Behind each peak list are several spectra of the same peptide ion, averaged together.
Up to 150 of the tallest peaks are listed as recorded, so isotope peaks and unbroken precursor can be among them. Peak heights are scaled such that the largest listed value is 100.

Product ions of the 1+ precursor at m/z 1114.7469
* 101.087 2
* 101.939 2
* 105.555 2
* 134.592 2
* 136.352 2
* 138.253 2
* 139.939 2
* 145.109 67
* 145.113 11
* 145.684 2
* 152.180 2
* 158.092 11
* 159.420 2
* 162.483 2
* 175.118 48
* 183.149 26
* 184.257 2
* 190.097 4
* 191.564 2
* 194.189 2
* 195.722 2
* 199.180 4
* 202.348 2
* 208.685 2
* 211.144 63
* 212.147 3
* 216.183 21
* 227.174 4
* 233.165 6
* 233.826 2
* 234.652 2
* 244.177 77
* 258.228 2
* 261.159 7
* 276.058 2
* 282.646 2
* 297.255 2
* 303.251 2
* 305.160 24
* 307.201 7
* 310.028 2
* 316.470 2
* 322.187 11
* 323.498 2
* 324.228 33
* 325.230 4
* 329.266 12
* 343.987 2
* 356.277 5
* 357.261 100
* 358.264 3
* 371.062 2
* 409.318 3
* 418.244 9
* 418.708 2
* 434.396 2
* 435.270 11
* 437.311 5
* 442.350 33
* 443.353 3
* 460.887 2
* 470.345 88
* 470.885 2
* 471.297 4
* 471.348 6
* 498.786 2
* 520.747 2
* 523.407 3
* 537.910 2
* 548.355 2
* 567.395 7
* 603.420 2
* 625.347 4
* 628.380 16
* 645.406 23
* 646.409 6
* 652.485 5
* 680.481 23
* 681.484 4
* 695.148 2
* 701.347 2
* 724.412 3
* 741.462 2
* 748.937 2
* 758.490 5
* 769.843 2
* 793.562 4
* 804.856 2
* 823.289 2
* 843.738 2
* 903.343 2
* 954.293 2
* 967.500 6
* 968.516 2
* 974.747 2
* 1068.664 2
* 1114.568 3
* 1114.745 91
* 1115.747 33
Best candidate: [iTRAQ4plex]-VLLPLIFR
Assignment confidence: firm
Modified residues: an iTRAQ 4-plex tag on the N-terminus | Calculated mass: 1113.7396 Da | Order taken from the database: none
Assignments:
145.109 → intact tag
175.118 → y1
183.149 → internal-LP-CO
199.180 → internal-LL-CO
211.144 → internal-LP
212.147 → internal-LP isotope
216.183 → a1
227.174 → internal-LL
233.165 → internal-IF-CO
244.177 → b1
261.159 → internal-IF
322.187 → y2
324.228 → internal-LLP
325.230 → internal-LLP isotope
329.266 → a2
357.261 → b2
358.264 → b2 isotope
435.270 → y3
437.311 → internal-LLPL
442.350 → a3
443.353 → a3 isotope
470.345 → b3
471.297 → internal-PLIF
471.348 → b3 isotope
548.355 → y4
567.395 → b4
628.380 → y5-NH3
645.406 → y5
646.409 → y5 isotope
652.485 → a5
680.481 → b5
681.484 → b5 isotope
741.462 → y6-NH3
758.490 → y6
793.562 → b6
1114.745 → prec
1115.747 → prec isotope

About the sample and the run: Source organism: Plasmodium falciparum. Ions fragmented via HCD.